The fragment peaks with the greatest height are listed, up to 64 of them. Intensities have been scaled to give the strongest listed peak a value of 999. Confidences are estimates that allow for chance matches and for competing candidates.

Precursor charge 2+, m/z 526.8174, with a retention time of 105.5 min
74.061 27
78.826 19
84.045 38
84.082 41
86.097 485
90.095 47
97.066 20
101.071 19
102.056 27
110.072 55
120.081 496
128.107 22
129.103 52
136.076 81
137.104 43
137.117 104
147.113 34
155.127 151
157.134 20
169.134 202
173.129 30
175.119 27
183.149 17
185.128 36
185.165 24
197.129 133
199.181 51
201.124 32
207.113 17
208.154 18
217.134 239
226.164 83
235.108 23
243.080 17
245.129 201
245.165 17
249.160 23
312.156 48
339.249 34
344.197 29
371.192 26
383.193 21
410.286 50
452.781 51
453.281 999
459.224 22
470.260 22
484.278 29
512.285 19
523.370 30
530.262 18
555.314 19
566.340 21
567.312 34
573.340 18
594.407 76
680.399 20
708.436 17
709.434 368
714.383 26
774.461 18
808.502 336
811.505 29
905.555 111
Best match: FPVDALALAK(+8) (secure)
Modifications: a heavy SILAC label on K10
Formula: C44[13C]6H81N9[15N]2O13
Calculated mass: 1051.6157 Da
Matched intensity: 80%
Backbone bonds with an ion: 9 of 9
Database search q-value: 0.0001
Source protein: RNA-directed DNA polymerase (ORF, Q94885)
Residues: 175-184
Neutral mass: 1051.620 Da
Order taken from the database: none
Ion assignments:
mz,ion
86.10,Imm-L/I
120.08,Imm-F
137.12,y1-H2O+
155.13,y1+
157.13,internal AL-CO
169.13,internal PV-CO
185.13,internal AL
197.13,internal PV
208.15,y2-H2O+
217.13,a2+
226.16,y2+
245.13,b2+
312.16,internal PVD
339.25,y3+
344.20,b3+
371.19,internal DALA
383.19,internal PVDA
410.29,y4+
453.28,y9++
459.22,b4+
523.37,y5+
530.26,b5+
567.31,internal PVDALA
594.41,y6+
709.43,y7+
714.38,b7+
808.50,y8+
905.56,y9+

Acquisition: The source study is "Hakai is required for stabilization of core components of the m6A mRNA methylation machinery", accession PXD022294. The material is from Drosophila melanogaster. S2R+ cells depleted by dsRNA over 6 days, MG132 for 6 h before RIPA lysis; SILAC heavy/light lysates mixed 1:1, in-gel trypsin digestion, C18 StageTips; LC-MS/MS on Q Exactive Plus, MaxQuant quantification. Recorded for this sample: strain: S2R+; material: cells; silac mix: Hakai knockdown (heavy) vs lacZ control knockdown (light), forward. Proteolysis was carried out with trypsin. Spectra were acquired by HCD fragmentation; the instrument was Q Exactive Plus.